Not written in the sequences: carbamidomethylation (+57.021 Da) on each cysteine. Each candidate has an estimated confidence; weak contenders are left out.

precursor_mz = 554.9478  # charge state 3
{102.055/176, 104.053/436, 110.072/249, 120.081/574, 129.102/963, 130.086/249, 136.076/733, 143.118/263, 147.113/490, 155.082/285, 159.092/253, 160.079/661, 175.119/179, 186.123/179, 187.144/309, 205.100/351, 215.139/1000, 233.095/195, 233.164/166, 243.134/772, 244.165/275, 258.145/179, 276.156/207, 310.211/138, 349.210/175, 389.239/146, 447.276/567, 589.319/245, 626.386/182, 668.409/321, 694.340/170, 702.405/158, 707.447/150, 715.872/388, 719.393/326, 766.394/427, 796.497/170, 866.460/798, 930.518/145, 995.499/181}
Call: MTGEEGKEVIAEIEK (0.99)
Theoretical neutral mass: 1661.8182 Da
Intensity explained: 36%
Cleavages seen: 8 of 14
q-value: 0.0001
Protein: Telomere-associated protein RIF1 (Rif1, Q6PR54)
Position in protein: 37-51
Organism: Mus musculus
Observed mass: 1661.822 Da
Residues the ladder does not order: G3-K7, E8-V9, A11-E12
Fragment assignments: y1 (147.113), y2 (276.156), y3 (389.239), y5 (589.319), y6 (702.405), y8 (930.518), y13(2+) (715.872), y14(2+) (766.394), b2 (233.095), b13(2+) (694.340), y1-H2O (129.102), y1-NH3 (130.086), y2-H2O (258.145), a2 (205.100), imm. E (102.055), imm. M (104.053)

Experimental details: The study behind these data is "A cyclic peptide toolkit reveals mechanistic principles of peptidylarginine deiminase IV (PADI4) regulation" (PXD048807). Sample: Mus musculus. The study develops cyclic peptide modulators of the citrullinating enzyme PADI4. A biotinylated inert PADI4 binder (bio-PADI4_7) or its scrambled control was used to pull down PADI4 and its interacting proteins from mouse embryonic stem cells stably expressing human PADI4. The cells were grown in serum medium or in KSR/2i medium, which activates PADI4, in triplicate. The enzyme used for digestion was trypsin. MS instrument: Q Exactive | fragmentation: HCD.